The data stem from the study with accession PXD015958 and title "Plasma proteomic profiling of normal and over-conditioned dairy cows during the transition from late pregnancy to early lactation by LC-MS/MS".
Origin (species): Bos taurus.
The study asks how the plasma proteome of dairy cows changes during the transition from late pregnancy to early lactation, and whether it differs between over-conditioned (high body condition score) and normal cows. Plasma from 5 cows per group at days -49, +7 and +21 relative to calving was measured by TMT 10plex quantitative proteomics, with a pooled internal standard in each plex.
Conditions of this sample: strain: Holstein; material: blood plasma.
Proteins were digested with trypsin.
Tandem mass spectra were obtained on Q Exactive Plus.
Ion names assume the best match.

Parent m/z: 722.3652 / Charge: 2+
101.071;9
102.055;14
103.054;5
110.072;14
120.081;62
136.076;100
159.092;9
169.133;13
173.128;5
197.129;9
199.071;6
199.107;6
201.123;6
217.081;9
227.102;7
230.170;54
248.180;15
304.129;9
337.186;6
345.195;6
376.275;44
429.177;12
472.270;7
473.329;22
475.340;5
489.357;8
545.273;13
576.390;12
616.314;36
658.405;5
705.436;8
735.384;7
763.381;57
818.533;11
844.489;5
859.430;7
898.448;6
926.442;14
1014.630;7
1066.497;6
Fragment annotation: 345.195 b1 +[+229.1629]-D | 545.273 b3 +AE | 616.314 b4 +A | 763.381 b5 +F | 926.442 b6 +Y | 1066.497 b8-H2O | 735.384 a5 | 898.448 a6 | 199.071 SE-H2O internal | 217.081 SE internal | 102.055 imm. E | 120.081 imm. F | 136.076 imm. Y | 230.170 intact tag
Proposed peptide: [+229.1629]-DAEAFYASEVL - 98%
Elemental formula: C63[13C]4H99N12[15N]O22 | Error: +1.8 ppm | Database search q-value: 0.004 | Specificity: one end was not made by the enzyme